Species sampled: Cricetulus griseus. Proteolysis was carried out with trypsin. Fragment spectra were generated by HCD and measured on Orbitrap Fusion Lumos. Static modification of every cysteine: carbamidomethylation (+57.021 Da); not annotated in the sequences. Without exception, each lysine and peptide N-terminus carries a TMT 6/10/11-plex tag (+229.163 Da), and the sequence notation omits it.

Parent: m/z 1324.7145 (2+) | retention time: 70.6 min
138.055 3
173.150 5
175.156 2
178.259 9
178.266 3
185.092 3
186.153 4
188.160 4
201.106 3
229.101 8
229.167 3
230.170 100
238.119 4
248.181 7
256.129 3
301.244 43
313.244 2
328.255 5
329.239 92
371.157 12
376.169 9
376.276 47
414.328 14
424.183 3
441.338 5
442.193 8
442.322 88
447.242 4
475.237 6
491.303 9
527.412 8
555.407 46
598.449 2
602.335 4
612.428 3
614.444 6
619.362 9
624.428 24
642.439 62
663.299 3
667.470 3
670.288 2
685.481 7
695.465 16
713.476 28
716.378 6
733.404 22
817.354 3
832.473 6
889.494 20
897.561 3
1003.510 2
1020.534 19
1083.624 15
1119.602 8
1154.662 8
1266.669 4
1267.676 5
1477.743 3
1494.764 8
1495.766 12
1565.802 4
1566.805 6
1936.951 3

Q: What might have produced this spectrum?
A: VIISAPSADAPMFVMGVNQDK, very strong, 99%

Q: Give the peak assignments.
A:
| m/z | ion |
|---|---|
| 230.170 | cleaved tag |
| 329.239 | b1 |
| 442.322 | b2 |
| 642.439 | b4 |
| 376.276 | y1 |
| 555.407 | b3 |
| 301.244 | a1 |
| 713.476 | b5 |
| 624.428 | b4-H2O |
| 733.404 | y4 |
| 889.494 | y6 |
| 1020.534 | y7 |
| 695.465 | b5-H2O |
| 1083.624 | b9 |
| 414.328 | a2 |
| 371.157 | internal-PSAD |
| 1495.766 | y11 isotope |
| 376.169 | internal-PMF |
| 491.303 | y2 |
| 619.362 | y3 |
| 527.412 | a3 |
| 442.193 | internal-PSADA |
| 1154.662 | b10 |
| 229.101 | internal-PM |
| 1119.602 | y8 |
| 1494.764 | y11 |
| 685.481 | a5 |
| 1566.805 | y12 isotope |
| 614.444 | a4 |
| 832.473 | y5 |
| 475.237 | internal-PMFV |
| 716.378 | y4-NH3 |
| 1267.676 | y9 isotope |
| 1565.802 | y12 |
| 238.119 | internal-SAP-H2O |
| 602.335 | y3-NH3 |
| 1266.669 | y9 |
| 897.561 | b7 |
| 201.106 | internal-PM-CO |
| 663.299 | internal-PMFVMG |
| 1477.743 | y11-NH3 |
| 185.092 | internal-PS |
| 256.129 | internal-SAP |
| 1003.510 | y7-NH3 |

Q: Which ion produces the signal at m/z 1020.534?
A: It is y7 at m/z 1020.534: the last 7 residues (MGVNQDK), charge 1+.

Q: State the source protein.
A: Glyceraldehyde-3-phosphate dehydrogenase (GAPDH, P17244), residues 117 to 137 (shared; other genes: 7).

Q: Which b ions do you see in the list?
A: b1, b2, b3, b4, b5, b7, b9 and b10.

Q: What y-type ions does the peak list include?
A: y1, y2, y3, y4, y5, y6, y7, y8, y9, y11 and y12.